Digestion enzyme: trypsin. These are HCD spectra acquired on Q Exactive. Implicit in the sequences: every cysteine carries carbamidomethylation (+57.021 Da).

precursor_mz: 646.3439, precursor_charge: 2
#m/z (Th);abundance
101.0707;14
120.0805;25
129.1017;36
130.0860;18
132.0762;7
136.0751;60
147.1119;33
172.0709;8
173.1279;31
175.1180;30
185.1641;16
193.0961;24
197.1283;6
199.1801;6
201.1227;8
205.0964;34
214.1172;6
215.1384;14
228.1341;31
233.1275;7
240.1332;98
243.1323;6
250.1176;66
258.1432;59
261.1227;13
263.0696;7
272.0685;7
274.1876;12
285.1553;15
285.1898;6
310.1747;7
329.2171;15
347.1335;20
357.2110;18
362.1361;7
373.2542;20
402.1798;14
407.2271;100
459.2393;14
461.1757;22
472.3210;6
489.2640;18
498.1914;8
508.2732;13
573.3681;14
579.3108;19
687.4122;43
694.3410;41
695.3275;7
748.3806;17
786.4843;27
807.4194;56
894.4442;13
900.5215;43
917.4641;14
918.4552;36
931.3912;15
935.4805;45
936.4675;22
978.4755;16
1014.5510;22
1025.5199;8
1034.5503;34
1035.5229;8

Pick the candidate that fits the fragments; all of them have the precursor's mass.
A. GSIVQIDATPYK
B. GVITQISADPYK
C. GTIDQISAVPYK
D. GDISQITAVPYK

GSIVQIDATPYK, choice A. Matched b and y ions stand at 11 for A, 3 for B, 3 for C and 3 for D.

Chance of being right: 90%
Annotation: 101.0707 is imm(Q), 129.1017 is y1-18, 130.0860 is y1-17, 136.0751 is imm(Y), 147.1119 is y1, 173.1279 is internal SI-28, 201.1227 is internal SI, 228.1341 is internal VQ, 233.1275 is internal PY-28, 240.1332 is b3-18, 258.1432 is b3, 261.1227 is internal PY, 310.1747 is y2, 329.2171 is a4, 357.2110 is b4, 407.2271 is y3, 459.2393 is y8-18^2+, 508.2732 is y4, 579.3108 is y5, 694.3410 is y6, 807.4194 is y7, 917.4641 is y8-18, 918.4552 is y8-17, 935.4805 is y8, 1034.5503 is y9